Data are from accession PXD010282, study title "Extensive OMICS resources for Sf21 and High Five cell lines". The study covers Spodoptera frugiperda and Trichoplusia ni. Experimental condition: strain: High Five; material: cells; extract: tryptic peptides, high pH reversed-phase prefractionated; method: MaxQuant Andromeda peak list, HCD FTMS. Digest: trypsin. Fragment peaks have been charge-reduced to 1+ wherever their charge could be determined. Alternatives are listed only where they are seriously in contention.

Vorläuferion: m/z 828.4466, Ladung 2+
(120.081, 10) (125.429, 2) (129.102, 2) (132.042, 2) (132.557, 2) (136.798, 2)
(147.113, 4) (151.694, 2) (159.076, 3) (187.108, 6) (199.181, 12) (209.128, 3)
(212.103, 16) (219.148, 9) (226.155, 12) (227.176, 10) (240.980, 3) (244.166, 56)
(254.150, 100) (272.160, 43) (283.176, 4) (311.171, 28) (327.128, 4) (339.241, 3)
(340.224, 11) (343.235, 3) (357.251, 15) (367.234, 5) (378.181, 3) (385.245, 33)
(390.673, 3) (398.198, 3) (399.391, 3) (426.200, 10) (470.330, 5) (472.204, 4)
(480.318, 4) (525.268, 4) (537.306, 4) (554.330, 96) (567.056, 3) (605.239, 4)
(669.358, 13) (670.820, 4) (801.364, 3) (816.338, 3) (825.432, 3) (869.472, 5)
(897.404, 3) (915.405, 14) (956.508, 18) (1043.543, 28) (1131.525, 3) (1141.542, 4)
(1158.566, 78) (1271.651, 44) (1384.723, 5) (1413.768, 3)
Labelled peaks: y(1) +K 147.11, y(2) +P 244.17, y(3) +V 343.24, y(5) +PN 554.33, y(6) +D 669.36, y(8) +TV 869.47, y(9) +S 956.51, y(10) +S 1043.54, y(11) +D 1158.57, y(12) +I 1271.65, y(13) +L 1384.72, b(2) +GT 159.08, b(3) +L 272.16, b(4) +L 385.25, y(1)-H2O 129.10, y(2)-H2O 226.16, y(5)-NH3 537.31, y(11)-NH3 1141.54, b(3)-H2O 254.15, b(4)-H2O 367.23, b(5)-H2O 480.32, a(4) 357.25, int LL-CO 199.18, int PN 212.10, int LL 227.18, int PNV 311.17, int DPN 327.13, int VDPN 426.20
Shortlist:
* GTLLIDSSTVDPNVPK [very high, 99%]
Modifications: none
Molecular formula: C72H122N18O26
Theoretical neutral mass: 1654.8778 Da
Precursor error: +0.5 ppm
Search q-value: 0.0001
Stretches of unproven order: G1-T2, T9-V10, P12-N13